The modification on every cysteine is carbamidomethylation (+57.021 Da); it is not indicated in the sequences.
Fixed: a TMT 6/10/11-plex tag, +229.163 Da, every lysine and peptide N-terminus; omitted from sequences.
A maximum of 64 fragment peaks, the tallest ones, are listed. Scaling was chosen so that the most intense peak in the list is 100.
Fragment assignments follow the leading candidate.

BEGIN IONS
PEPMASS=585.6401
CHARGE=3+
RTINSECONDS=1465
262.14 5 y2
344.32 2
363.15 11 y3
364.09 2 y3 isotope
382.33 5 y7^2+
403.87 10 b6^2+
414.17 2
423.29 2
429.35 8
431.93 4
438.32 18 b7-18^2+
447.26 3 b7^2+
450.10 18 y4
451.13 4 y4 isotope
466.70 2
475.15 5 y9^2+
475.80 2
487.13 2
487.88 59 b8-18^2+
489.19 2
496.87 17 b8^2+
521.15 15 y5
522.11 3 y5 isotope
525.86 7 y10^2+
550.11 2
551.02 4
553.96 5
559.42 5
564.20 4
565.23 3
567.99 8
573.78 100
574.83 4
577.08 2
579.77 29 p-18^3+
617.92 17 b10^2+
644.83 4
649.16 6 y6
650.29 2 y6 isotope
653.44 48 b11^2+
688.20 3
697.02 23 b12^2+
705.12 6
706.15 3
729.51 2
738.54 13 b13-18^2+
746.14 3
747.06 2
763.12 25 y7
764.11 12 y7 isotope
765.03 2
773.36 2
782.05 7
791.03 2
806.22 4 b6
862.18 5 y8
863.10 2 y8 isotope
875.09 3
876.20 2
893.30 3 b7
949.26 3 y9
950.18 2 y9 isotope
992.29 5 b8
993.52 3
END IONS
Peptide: TSTSVTSVNQASTSR (confident)
Modifications: only the fixed ones; Molecular formula: C67[13C]4H124N21[15N]O29; Calculated monoisotopic mass: 1753.9009 Da; Share of listed intensity explained: 65%; Bonds covered: 9 of 14; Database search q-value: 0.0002; Protein match: Gamma-aminobutyric acid type B receptor subunit 2 (Gabbr2, Q80T41); Location: 772-786; Observed mass: 1753.898 Da; Stretches of unproven order: T1-V5, S14-R15

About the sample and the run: This sample is of Mus musculus origin. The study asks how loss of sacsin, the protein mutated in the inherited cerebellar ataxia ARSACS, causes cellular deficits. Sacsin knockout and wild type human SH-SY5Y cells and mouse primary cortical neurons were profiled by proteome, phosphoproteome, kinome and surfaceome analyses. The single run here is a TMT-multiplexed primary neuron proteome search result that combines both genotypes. Cleaved with trypsin. Tandem mass spectra were obtained by CID. Fragment m/z values are accurate only to about 0.5.